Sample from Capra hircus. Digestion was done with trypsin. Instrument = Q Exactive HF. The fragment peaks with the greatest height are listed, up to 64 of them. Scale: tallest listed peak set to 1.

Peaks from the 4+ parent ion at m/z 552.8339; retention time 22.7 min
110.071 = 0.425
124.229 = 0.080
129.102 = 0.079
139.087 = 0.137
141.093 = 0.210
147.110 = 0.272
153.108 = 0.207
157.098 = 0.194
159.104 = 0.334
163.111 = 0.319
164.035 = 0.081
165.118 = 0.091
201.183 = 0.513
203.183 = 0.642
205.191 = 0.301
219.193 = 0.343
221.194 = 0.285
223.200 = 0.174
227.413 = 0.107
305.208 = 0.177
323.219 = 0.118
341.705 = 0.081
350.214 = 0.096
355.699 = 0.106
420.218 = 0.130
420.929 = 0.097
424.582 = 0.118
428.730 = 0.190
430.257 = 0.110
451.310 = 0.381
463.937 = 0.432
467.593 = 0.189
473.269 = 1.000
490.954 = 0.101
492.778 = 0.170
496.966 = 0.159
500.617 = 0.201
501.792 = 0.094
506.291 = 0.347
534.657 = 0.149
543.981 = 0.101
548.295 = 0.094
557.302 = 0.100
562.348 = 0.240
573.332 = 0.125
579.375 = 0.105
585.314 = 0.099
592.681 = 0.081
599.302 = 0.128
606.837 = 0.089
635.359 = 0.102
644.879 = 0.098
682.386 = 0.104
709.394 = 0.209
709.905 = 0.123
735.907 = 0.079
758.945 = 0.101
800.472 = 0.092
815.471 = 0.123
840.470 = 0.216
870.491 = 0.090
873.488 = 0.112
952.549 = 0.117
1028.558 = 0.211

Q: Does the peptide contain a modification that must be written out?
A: Yes, it bears an iTRAQ 8-plex tag on the N-terminus, an iTRAQ 8-plex tag on K5 and an iTRAQ 8-plex tag on K10.

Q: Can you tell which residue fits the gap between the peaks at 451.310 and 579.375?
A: Measured gap 128.065 versus residue mass 128.059: a match to glutamine (Q).

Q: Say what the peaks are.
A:
451.310  y1
579.375  y2
428.730  b4(2+)
644.879  b5(2+)
430.257  b5(3+)
709.394  b6(2+)
473.269  b6(3+)
758.945  b7(2+)
506.291  b7(3+)
815.471  b8(2+)
543.981  b8(3+)
562.348  y2-NH3
573.332  b2-NH3
355.699  b3-NH3(2+)
420.218  b4-NH3(2+)
870.491  b9-H2O(2+)
110.071  Imm-H
305.208  whole tag

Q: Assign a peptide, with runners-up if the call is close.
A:
1. [iTRAQ8plex]-REHEK[iTRAQ8plex]EVLQK[iTRAQ8plex] (95%)

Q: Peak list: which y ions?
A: y1 and y2.

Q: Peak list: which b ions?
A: b4, b5, b6, b7 and b8.